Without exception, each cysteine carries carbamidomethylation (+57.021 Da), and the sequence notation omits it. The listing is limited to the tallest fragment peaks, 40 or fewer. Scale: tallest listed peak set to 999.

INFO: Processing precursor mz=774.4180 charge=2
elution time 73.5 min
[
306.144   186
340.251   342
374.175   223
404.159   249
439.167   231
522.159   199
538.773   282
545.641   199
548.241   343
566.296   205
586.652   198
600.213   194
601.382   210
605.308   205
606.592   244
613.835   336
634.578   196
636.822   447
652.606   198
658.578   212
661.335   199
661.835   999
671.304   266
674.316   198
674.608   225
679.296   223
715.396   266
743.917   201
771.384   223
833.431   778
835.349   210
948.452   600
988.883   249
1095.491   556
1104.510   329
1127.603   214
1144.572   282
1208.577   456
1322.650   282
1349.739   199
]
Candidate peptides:
* LIILM(+15.99)DPFEEALK	0.90
Chemical formula: C72H118N14O21S; Calculated monoisotopic mass: 1546.8317 Da; Bond coverage: 5 of 12; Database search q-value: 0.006; Measured neutral mass: 1546.821 Da
Peaks accounted for:
833.431,y7
948.452,y8
1095.491,y9
1208.577,y10
548.241,y9^2
340.251,b3
1144.572,y10-64
715.396,b6
661.335,y11^2

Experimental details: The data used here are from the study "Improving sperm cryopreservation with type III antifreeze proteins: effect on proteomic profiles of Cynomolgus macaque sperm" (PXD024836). The sample: organism: Macaca fascicularis; material: sperm. Proteins were cut into peptides with trypsin. MS/MS acquired on timsTOF Pro.